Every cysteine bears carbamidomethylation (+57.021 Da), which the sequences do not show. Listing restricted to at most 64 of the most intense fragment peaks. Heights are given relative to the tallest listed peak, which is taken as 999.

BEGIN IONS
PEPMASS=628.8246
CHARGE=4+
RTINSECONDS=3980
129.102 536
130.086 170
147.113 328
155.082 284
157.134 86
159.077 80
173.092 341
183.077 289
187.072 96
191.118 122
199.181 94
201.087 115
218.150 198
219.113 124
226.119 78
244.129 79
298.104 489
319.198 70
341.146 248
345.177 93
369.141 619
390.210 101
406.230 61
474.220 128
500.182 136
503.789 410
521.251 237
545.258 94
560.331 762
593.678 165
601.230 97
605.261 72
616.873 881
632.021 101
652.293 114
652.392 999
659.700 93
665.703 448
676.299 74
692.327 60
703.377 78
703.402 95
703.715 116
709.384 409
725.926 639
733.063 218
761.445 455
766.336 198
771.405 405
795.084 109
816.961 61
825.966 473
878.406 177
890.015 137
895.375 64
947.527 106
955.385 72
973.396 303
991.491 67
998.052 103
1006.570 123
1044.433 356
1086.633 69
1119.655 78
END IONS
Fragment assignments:
| m/z | ion |
|---|---|
| 147.11 | y1 |
| 218.15 | y2 |
| 319.20 | y3 |
| 406.23 | y4 |
| 703.40 | y7 |
| 1006.57 | y9 |
| 503.79 | y9(2+) |
| 1119.66 | y10 |
| 560.33 | y10(2+) |
| 616.87 | y11(2+) |
| 652.39 | y12(2+) |
| 725.93 | y13(2+) |
| 761.45 | y14(2+) |
| 825.97 | y15(2+) |
| 890.02 | y16(2+) |
| 593.68 | y16(3+) |
| 947.53 | y17(2+) |
| 632.02 | y17(3+) |
| 998.05 | y18(2+) |
| 665.70 | y18(3+) |
| 709.38 | y19(3+) |
| 733.06 | y20(3+) |
| 771.41 | y21(3+) |
| 795.08 | y22(3+) |
| 201.09 | b2 |
| 605.26 | b11(2+) |
| 129.10 | y1-H2O |
| 130.09 | y1-NH3 |
| 816.96 | y15-H2O(2+) |
| 183.08 | b2-H2O |
| 298.10 | b3-H2O |
| 369.14 | b4-H2O |
| 500.18 | b5-H2O |
| 601.23 | b6-H2O |
| 973.40 | b9-H2O |
| 1044.43 | b10-H2O |
| 173.09 | a2 |
| 159.08 | int(AD-CO) |
| 187.07 | int(AD) |
| 191.12 | int(AF-CO) |
| 219.11 | int(AF) |
| 244.13 | int(DK) |
| 345.18 | int(TDK) |
| 474.22 | int(TDKE) |
ID: EADAMTDKEAFALIFRPSLSTAK
Chance of being right: 99%
Modifications: none | Formula: C111H178N28O36S | Theoretical neutral mass: 2511.2679 Da | Mass error: +0.5 ppm | Matched intensity: 83% | Protein match: histidine kinase (cheA, A0AA86AL82)

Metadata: Organisms in this study: Sulfurospirillum multivorans and Sulfurospirillum cavolei NBRC 109482. Cells lysed by bead mill; crude extract run briefly into SDS gel, band excised, reduced, alkylated, trypsin digested, ZipTip desalted; nano-LC C18 90 min gradient, Orbitrap Fusion DDA with HCD. The sample: material: cells; extract: crude extract, short SDS gel cleanup. enzyme=trypsin. Spectra were recorded on Orbitrap Fusion using HCD fragmentation.